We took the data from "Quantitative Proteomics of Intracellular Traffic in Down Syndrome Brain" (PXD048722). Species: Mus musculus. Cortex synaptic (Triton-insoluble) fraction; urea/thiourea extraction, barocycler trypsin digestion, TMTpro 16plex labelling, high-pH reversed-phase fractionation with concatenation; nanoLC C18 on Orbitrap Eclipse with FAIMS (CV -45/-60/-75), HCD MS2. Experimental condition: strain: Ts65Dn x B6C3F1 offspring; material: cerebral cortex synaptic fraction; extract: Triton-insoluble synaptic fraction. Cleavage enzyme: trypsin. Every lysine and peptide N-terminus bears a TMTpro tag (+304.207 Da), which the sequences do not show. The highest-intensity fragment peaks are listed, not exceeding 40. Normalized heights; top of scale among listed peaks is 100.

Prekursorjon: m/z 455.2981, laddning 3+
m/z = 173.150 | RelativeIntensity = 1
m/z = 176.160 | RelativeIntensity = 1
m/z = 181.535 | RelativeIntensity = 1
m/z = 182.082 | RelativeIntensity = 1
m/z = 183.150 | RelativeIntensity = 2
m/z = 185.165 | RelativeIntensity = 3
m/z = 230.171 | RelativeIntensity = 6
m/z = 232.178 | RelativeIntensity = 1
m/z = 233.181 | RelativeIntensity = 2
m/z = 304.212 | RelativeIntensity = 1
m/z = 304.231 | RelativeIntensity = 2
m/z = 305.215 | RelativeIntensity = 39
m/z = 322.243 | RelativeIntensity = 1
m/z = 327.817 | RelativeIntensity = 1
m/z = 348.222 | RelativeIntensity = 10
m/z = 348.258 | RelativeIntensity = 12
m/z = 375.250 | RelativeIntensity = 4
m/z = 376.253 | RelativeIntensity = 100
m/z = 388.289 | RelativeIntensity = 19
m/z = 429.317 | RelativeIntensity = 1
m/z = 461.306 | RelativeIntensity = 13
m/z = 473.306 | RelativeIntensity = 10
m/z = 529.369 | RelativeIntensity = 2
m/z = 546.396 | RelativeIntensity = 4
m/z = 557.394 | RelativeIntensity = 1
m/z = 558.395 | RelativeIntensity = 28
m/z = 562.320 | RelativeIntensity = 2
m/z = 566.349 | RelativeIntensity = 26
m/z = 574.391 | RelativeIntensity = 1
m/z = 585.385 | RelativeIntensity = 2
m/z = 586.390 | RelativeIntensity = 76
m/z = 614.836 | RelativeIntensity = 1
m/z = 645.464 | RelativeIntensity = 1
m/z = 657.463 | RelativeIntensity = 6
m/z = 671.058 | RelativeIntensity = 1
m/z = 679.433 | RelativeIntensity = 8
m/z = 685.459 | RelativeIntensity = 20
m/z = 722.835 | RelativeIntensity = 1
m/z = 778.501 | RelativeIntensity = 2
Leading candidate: APLVLKD
Confidence in the match: 0.98
Chemical formula: C51[13C]14H112N10[15N]4O16; Backbone bonds with an ion: 5 of 6; Species: Mus musculus
Peak assignments:
| m/z | ion |
|---|---|
| 305.215 | tag ion |
| 348.258 | a1+ |
| 376.253 | b1+ |
| 473.306 | b2+ |
| 546.396 | internal LK |
| 558.395 | a3+ |
| 566.349 | y2+ |
| 586.390 | b3+ |
| 645.464 | internal VLK |
| 657.463 | a4+ |
| 679.433 | y3+ |
| 685.459 | b4+ |
| 778.501 | y4+ |